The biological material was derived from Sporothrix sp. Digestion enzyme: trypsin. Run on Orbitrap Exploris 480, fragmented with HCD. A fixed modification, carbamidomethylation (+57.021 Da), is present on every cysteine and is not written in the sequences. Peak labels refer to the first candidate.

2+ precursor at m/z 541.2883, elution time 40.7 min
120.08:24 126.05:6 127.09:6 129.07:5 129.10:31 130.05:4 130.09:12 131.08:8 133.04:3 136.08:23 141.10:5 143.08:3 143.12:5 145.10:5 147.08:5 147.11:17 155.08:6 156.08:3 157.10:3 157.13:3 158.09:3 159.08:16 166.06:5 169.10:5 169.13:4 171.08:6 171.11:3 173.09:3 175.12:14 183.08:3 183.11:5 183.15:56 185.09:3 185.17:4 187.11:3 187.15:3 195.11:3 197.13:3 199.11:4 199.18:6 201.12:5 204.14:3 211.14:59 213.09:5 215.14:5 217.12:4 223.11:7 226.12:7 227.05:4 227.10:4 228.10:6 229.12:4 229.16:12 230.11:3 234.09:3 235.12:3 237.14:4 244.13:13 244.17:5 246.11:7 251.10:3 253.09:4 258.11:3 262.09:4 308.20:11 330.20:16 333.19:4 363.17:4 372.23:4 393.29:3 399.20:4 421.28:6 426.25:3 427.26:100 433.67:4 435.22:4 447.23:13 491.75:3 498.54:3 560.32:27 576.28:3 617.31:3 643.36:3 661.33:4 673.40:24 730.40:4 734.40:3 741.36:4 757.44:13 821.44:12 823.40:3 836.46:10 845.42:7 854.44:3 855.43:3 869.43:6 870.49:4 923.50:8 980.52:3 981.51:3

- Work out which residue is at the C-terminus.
  Arginine, i.e. R.

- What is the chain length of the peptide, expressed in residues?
  Length: 10 residues.

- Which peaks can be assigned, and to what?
  y1 +R: 175.12
y3 +AS: 333.19
y4 +N: 447.23
y5 +L: 560.32
y6 +L: 673.40
y7 +Y: 836.46
y8 +S: 923.50
y9 +G: 980.52
b2 +TG: 159.08
b3 +S: 246.11
y1-NH3: 158.09
b3-H2O: 228.10
a2: 131.08
immonium Y: 136.08

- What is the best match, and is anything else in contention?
  TGSYLLNASR (confident)

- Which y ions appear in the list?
  y1, y3, y4, y5, y6, y7, y8 and y9.

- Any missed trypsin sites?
  The peptide contains none.

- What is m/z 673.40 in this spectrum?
  Identity of m/z 673.40: y6 - the last 6 residues (LLNASR), charge 1+.

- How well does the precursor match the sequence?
  m/z calculated: 541.2855. Resulting error: +5.2 ppm.